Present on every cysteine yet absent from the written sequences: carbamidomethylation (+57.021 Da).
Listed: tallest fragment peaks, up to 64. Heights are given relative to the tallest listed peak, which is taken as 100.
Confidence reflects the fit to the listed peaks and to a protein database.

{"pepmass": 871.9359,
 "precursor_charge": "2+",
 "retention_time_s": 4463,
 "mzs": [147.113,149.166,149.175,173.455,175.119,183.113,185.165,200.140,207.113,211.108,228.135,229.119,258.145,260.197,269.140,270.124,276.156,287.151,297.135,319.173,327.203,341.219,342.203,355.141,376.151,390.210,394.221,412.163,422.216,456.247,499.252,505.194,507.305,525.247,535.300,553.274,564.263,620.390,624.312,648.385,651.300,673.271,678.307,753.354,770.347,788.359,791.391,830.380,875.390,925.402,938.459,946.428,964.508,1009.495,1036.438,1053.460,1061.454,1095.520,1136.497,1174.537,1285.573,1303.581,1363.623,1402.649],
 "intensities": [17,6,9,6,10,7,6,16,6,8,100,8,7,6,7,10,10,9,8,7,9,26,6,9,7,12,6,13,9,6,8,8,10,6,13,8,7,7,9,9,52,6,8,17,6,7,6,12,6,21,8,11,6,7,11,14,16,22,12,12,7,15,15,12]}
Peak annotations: 147.113 (y1 +K), 276.156 (y2 +E), 651.300 (y5 +PYD), 788.359 (y6 +H), 875.390 (y7 +S), 946.428 (y8 +A), 1061.454 (y9 +D), 1174.537 (y10 +I), 1303.581 (y11 +E), 1402.649 (y12 +V), 228.135 (b2 +IN), 341.219 (b3 +I), 258.145 (y2-H2O), 770.347 (y6-H2O), 1285.573 (y11-H2O), 211.108 (b2-NH3), 200.140 (a2), 229.119 (int. VE), 327.203 (int. NIV), 342.203 (int. IVE), 376.151 (int. PYD), 456.247 (int. NIVE), 505.194 (int. PYDE)
Potential peptides:
- INIVEIDASHPYDEK, leaning
- LNIVEIDASHPYDEK, doubtful
The sequence fits with Ile and with Leu.
Neutral mass: 1741.857 Da
Probable second peptide in the scan: QWGGLM(ox)QGDEAYAGSR, charge 2, m/z 871.39; its peaks: 175.119 (y1), 319.173 (y3), 390.210 (y4), 553.274 (y5), 624.312 (y6), 753.354 (y7), 925.402 (y9), 1053.460 (y10)

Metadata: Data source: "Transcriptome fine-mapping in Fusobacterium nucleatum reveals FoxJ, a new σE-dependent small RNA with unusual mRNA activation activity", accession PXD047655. In terms of species, the sample is from Fusobacterium nucleatum subsp. nucleatum ATCC 23726. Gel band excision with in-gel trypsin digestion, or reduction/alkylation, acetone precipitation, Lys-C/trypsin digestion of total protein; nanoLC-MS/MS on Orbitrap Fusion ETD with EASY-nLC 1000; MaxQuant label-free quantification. Experimental condition: strain: ATCC 23726; material: cells; genome: NZ_CP028109.1. The enzyme used for digestion was trypsin. The fragmentation method was HCD, and the measurements were made on Orbitrap Fusion.